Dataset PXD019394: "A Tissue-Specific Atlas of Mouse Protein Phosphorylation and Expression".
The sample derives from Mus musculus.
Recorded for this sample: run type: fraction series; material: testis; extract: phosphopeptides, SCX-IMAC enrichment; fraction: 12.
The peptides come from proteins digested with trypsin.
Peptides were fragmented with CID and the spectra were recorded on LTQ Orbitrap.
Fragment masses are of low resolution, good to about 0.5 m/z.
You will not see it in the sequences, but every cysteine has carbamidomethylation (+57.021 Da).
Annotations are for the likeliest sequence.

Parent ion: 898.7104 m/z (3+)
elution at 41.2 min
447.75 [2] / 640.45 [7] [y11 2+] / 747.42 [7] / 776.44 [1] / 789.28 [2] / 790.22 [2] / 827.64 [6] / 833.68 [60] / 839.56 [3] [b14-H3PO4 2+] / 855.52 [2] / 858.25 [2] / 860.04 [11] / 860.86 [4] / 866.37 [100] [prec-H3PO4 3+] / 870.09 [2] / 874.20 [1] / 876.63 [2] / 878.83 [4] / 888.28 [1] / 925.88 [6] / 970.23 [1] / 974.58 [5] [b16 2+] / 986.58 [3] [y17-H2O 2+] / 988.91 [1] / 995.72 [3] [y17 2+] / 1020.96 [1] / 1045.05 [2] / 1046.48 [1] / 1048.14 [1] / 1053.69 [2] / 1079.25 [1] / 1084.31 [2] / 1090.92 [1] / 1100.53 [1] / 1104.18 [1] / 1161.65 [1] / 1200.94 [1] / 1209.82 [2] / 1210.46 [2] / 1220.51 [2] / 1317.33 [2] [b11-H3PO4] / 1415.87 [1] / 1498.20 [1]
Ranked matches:
#1 RVS[Phospho]S[Phospho]DEEHTVDSCIGDIKTETR 0.65
#2 RVS[Phospho]SDEEHT[Phospho]VDSCIGDIKTETR 0.10
#3 RVSS[Phospho]DEEHT[Phospho]VDSCIGDIKTETR 0.10
The doubt is over which residue is modified.
Taxon: Mus musculus